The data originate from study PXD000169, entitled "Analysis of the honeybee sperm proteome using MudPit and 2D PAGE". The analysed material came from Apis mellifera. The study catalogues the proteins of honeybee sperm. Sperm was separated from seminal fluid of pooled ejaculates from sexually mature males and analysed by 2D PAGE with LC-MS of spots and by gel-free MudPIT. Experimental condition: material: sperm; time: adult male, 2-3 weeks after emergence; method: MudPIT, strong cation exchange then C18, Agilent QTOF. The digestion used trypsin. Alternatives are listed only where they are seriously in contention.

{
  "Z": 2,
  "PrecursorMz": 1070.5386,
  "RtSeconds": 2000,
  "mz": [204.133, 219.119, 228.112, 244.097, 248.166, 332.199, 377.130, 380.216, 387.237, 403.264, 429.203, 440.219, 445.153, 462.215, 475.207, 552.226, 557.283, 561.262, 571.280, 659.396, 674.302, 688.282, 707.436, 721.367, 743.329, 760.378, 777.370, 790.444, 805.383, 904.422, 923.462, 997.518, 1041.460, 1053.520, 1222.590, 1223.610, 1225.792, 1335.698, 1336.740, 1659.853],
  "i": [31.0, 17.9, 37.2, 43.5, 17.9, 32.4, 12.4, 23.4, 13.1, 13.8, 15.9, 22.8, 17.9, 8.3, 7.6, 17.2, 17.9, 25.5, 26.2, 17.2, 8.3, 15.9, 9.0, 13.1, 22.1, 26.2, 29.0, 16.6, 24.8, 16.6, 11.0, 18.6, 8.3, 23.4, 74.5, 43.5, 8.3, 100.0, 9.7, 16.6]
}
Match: AFIMDQVLPQYLSEWATK
Estimated probability: 0.90
Modified residues: none | Formula: C100H150N22O28S | Precursor error: -3.9 ppm | Matched intensity: 39% | Bond coverage: 7 of 17 | Termini: one end was not made by the enzyme
Marked peaks: 1335.70 (y11), 1222.59 (y10), 1223.61 (y10 isotope), 332.20 (b3), 805.38 (b7), 997.52 (y8), 219.12 (b2), 248.17 (y2), 1659.85 (y14-H2O), 721.37 (y6)